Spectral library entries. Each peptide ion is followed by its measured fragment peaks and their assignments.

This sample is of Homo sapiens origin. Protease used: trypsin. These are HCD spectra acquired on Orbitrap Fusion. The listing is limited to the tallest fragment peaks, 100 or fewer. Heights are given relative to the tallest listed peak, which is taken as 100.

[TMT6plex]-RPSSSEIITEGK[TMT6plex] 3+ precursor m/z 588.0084
120.080 = 6%
136.075 = 4%
156.122 = 3%
158.091 = 3%
173.149 = 6%
175.119 = 16%
175.156 = 5%
176.159 = 6%
186.153 = 4%
188.159 = 7%
203.102 = 5%
226.264 = 8%
230.170 = 100% "whole tag"
248.180 = 17%
273.211 = 4%
301.206 = 3%
301.243 = 3%
313.205 = 3%
315.257 = 4%
322.187 = 4%
343.252 = 6%
344.209 = 4%
345.195 = 3%
358.272 = 6% "a1"
376.275 = 45% "y1"
386.268 = 5% "b1"
421.752 = 3%
423.237 = 21%
433.297 = 35% "y2"
437.234 = 50% "b6^2"
439.218 = 3%
447.309 = 4%
472.297 = 4%
473.314 = 4%
479.781 = 10%
489.355 = 3%
493.277 = 5%
493.777 = 18% "b7^2"
505.317 = 4%
536.306 = 6%
544.321 = 5% "y3-H2O"
550.324 = 8% "b8^2"
550.814 = 4%
555.822 = 87%
558.309 = 4%
562.339 = 22% "y3"
563.332 = 5%
566.332 = 4%
576.347 = 4%
578.837 = 5%
579.345 = 10%
591.833 = 3% "b9-H2O^2"
593.346 = 5%
599.366 = 4%
600.365 = 6%
618.394 = 3%
619.353 = 4%
645.375 = 3% "y4-H2O"
663.386 = 39% "y4"
665.362 = 4% "b10^2"
699.369 = 6%
704.399 = 3%
718.449 = 3%
727.391 = 3% "b5-NH3"
744.406 = 3%
747.436 = 4%
753.378 = 3%
776.476 = 13% "y5"
777.455 = 3%
798.420 = 4%
799.435 = 4%
800.429 = 5%
802.944 = 6%
803.946 = 7%
818.448 = 5%
833.441 = 4%
845.466 = 7% "a6"
856.439 = 8% "b6-NH3"
857.426 = 3%
873.461 = 28% "b6"
881.466 = 4%
889.545 = 3% "y6"
945.528 = 4%
946.534 = 8%
952.519 = 6%
953.512 = 19%
956.522 = 14%
957.510 = 5%
958.556 = 7% "a7"
959.531 = 4%
969.513 = 5% "b7-NH3"
986.548 = 12% "b7"
1000.553 = 5%
1001.537 = 4%
1003.533 = 4%
1016.586 = 7%
1017.580 = 25%
1018.579 = 36%
1071.625 = 4%
1099.602 = 4%
Probability: 99%